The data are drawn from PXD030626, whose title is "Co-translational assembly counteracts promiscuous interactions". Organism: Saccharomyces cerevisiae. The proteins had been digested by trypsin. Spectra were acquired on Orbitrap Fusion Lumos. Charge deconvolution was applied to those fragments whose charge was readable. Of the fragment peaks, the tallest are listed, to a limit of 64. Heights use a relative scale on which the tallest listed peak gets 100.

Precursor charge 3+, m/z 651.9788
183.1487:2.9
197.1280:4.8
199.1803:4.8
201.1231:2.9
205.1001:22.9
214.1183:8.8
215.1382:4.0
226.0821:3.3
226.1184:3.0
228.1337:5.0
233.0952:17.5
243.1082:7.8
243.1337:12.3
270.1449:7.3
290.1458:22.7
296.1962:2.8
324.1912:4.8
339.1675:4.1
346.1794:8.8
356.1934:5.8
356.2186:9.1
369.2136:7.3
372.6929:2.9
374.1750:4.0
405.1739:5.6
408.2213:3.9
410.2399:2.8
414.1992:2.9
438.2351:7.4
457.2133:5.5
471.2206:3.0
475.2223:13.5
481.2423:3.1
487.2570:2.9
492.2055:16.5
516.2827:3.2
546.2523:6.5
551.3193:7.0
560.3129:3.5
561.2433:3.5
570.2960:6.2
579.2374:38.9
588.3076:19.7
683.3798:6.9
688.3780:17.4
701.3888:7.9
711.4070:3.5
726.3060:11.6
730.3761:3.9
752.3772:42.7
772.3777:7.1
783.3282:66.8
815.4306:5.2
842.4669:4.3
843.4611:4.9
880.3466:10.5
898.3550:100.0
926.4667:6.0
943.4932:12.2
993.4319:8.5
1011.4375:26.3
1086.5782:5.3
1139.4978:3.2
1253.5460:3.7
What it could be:
#1 TMLELLNQLDGFSSDDR (0.99)
Modified residues: none | Monoisotopic mass: 1952.9150 Da | Bonds covered: 14 of 16 | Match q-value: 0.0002 | Protein: 26S proteasome regulatory subunit 6A (RPT5, P33297) | Species: Saccharomyces cerevisiae | Precursor neutral mass: 1952.915 Da | Order not fixed by the main ion series: T1-M2, D16-R17
Interpreted peaks: a2 at 205.1001; LE-CO internal at 215.1382; LN internal at 228.1337; b2 at 233.0952; NQ internal at 243.1082; LE internal at 243.1337; y2 at 290.1458; b3 at 346.1794; LNQ internal at 356.1934; LEL internal at 356.2186; MLE internal at 374.1750; y3 at 405.1739; QLDG internal at 414.1992; b4-H2O at 457.2133; NQLD internal at 471.2206; b4 at 475.2223; MLEL internal at 487.2570; y4 at 492.2055; a5 at 560.3129; y10-H2O 2+ at 561.2433; b5-H2O at 570.2960; y5 at 579.2374; b5 at 588.3076; b6-H2O at 683.3798; b6 at 701.3888; y6 at 726.3060; y7 at 783.3282; b7 at 815.4306; y8-H2O at 880.3466; y8 at 898.3550; b8-NH3 at 926.4667; b8 at 943.4932; y9-H2O at 993.4319; y9 at 1011.4375; y10 at 1139.4978; y11 at 1253.5460